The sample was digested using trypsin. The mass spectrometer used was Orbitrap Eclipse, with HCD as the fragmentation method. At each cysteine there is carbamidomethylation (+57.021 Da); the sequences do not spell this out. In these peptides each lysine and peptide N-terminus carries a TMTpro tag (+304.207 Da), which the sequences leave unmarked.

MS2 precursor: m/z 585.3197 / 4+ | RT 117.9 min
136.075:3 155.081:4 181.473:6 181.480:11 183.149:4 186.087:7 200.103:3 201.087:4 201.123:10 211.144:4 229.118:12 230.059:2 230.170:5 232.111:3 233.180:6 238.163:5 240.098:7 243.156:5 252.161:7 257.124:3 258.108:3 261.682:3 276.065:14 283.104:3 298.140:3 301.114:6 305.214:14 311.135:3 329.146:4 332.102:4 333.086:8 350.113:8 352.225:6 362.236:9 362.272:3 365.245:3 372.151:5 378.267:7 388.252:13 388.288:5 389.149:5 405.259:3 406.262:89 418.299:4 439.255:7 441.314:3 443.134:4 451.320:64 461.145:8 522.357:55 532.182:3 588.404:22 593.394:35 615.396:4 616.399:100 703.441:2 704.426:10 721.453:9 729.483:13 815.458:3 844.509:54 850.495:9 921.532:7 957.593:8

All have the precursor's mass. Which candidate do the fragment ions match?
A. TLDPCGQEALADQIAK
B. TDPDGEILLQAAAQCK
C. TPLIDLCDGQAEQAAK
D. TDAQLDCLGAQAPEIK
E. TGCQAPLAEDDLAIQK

TPLIDLCDGQAEQAAK, labeled C.

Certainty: very high
Ions assigned: 183.149 internal PL-CO | 186.087 internal GQ | 200.103 internal QA | 201.087 internal AE | 201.123 internal ID-CO | 211.144 internal PL | 229.118 internal ID | 240.098 internal EQ-H2O | 257.124 internal GQA | 258.108 internal EQ | 261.682 y2++ | 276.065 internal CD | 301.114 internal DGQ | 305.214 whole tag | 311.135 internal QAE-H2O | 329.146 internal QAE | 333.086 internal CDG | 372.151 internal DGQA | 378.267 a1+ | 389.149 internal DLC | 406.262 b1+ | 439.255 internal PLID | 451.320 y1+ | 461.145 internal CDGQ | 522.357 y2+ | 588.404 a3+ | 593.394 y3+ | 616.399 b3+ | 703.441 y4-H2O+ | 704.426 y4-NH3+ | 721.453 y4+ | 729.483 b4+ | 844.509 b5+ | 850.495 y5+ | 921.532 y6+ | 957.593 b6+